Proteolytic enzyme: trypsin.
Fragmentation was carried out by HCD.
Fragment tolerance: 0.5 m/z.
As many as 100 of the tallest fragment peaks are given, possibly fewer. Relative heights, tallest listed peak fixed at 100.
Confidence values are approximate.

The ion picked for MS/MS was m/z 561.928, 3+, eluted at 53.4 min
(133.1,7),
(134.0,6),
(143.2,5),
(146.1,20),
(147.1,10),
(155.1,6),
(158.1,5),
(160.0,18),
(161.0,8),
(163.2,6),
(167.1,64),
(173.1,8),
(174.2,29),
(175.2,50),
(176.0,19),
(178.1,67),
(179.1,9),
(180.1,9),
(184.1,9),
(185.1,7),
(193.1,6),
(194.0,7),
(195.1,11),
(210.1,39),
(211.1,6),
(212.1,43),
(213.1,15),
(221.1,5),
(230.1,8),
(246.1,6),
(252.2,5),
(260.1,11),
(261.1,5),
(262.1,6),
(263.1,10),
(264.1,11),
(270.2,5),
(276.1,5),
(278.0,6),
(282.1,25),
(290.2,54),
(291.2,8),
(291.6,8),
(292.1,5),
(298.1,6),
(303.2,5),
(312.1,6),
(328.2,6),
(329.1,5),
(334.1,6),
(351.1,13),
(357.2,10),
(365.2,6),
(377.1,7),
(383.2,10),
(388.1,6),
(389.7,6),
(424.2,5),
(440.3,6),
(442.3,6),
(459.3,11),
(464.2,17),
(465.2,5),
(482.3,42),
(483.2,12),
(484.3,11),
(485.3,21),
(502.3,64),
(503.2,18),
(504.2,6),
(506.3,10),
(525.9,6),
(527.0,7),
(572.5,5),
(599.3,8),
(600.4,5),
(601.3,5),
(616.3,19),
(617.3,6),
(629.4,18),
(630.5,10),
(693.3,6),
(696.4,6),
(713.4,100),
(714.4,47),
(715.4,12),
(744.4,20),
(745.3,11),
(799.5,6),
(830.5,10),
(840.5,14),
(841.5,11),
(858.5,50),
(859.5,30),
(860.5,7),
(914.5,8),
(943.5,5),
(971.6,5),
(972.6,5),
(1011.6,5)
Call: [Carbamidomethyl]-HSTVFDNLPNPDDR
Reliability: 50%
Other possibilities: H[Carbamidomethyl]STVFDNLPNPDDR, probability 40%
Observed mass: 1682.762 Da
Peak labels for the leading candidate: 158.1 y1-NH3, 167.1 a1, 175.2 y1, 195.1 b1, 282.1 b2, 290.2 y2, 357.2 y6++, 365.2 b3-H2O, 383.2 b3, 464.2 b4-H2O, 465.2 b4-H2O 13C, 482.3 b4, 483.2 b4 13C, 485.3 y4-NH3, 502.3 y4, 503.2 y4 13C, 599.3 y5-NH3, 616.3 y5, 617.3 y5 13C, 629.4 b5, 630.5 b5 13C, 696.4 y6-NH3, 713.4 y6, 714.4 y6 13C, 744.4 b6, 840.5 b7-H2O, 858.5 b7, 859.5 b7 13C, 971.6 b8